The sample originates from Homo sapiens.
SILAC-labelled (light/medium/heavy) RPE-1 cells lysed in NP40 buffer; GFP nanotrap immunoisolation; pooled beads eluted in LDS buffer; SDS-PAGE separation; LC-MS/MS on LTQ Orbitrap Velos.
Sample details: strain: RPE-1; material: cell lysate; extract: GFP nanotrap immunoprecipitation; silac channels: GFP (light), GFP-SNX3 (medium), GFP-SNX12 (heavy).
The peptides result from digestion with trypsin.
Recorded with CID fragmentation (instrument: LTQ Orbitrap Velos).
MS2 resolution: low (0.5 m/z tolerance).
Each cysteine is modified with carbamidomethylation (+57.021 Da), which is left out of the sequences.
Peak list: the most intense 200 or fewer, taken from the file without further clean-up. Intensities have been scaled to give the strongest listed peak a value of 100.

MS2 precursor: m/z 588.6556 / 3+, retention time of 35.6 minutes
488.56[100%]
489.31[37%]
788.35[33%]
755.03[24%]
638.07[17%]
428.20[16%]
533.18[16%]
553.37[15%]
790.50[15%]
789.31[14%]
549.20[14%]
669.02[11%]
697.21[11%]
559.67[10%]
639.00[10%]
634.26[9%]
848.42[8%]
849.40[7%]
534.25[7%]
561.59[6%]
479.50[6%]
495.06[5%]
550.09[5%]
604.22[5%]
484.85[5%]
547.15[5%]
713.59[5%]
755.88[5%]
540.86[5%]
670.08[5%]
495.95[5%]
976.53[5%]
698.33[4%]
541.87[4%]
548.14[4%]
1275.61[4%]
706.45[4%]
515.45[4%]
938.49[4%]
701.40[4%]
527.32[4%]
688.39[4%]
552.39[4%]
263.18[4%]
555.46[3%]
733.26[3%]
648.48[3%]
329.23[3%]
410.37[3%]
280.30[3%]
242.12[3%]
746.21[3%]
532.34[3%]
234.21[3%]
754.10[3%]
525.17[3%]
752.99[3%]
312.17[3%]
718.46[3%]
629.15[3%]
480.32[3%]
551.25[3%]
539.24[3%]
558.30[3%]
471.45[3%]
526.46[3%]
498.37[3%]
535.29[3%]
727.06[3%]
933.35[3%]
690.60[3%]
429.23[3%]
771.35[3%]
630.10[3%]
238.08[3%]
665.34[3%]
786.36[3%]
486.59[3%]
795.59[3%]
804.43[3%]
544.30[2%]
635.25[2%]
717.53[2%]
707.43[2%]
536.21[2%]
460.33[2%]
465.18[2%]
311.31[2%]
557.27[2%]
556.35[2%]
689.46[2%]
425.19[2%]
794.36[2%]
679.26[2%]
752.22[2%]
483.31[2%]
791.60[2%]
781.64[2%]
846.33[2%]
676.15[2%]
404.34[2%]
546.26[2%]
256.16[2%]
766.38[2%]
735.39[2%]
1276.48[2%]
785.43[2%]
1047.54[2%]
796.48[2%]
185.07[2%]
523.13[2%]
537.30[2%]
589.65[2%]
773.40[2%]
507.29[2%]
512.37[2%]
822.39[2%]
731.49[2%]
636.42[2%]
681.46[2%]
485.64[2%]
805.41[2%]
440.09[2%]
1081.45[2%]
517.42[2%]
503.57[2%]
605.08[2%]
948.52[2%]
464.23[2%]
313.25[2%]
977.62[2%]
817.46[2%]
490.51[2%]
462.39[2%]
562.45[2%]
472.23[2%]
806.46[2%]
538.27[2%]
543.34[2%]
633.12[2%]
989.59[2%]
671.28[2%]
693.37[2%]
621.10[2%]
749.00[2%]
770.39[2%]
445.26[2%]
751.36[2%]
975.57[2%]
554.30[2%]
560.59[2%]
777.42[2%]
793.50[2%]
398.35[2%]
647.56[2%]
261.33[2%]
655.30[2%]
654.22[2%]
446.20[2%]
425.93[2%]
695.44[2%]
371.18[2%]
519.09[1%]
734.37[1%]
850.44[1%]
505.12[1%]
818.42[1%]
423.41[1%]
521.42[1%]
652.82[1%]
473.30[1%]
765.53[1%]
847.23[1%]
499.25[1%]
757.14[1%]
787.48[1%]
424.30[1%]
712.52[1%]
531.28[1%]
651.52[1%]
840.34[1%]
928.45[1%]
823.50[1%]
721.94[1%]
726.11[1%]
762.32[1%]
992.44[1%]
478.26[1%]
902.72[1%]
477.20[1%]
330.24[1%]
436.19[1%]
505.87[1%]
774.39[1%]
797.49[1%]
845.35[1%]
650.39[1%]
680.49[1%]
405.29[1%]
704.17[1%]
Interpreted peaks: {"242.12": "y2", "329.23": "y3", "428.20": "y4", "697.21": "y7", "976.53": "y9", "488.56": "y9²⁺", "1275.61": "y12", "638.07": "y12²⁺", "755.03": "y14²⁺", "790.50": "y15²⁺", "559.67": "y16³⁺", "185.07": "b2", "256.16": "b3", "489.31": "b5", "788.35": "b8", "669.02": "b13²⁺", "429.23": "y4 13C", "698.33": "y7 13C", "789.31": "b8 13C", "977.62": "y9 13C", "1276.48": "y12 13C"}
Likeliest peptide: SPAPK(+8.01)PSDLR(+10.01)PGDVSSK(+8.01) (confidence 99%)
PTMs: a heavy SILAC label on K5, a heavy SILAC label on R10 and a heavy SILAC label on K17 | Monoisotopic mass: 1762.9424 Da | Precursor error: +1.5 ppm | Bond coverage: 9 of 16 | From protein: Caldesmon (CALD1, Q05682) | Protein's organism: Homo sapiens | Observed mass: 1762.945 Da